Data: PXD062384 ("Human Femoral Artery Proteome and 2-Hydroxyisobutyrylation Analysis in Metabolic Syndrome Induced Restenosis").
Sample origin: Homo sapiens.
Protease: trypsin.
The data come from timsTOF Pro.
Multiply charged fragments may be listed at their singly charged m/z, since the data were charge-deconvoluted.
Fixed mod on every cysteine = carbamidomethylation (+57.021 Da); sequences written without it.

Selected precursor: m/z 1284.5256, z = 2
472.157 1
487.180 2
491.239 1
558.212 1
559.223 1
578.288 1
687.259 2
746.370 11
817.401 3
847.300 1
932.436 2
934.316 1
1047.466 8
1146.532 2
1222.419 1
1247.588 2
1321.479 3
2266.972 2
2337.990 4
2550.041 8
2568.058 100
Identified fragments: 491.24 y4, 578.29 y5 +S, 746.37 y7 +PA, 817.40 y8 +A, 932.44 y9 +D, 1047.47 y10 +D, 1146.53 y11 +V, 1247.59 y12 +T, 2266.97 y21, 2337.99 y22 +A, 487.18 b5, 558.21 b6 +A, 687.26 b7 +E, 847.30 b8 +C, 934.32 b9 +S, 1222.42 b11 +CQ, 1321.48 b12 +V, 2568.06 parent
Top hit: N[+0.9840]DAGQAECSCQVTVDDAPASENTK
Match probability: 0.95
Modifications: deamidation on N1
Chemical formula: C99H158N30O46S2
Theoretical neutral mass: 2567.0388 Da
Precursor mass error: -0.8 ppm
Protein match: Myosin light chain kinase, smooth muscle (MYLK, Q15746)
Organism: Homo sapiens
Measured neutral mass: 2567.037 Da
Residues the ladder does not order: N1-D2, G4-Q5, C10-Q11, P18-A19, E21-K24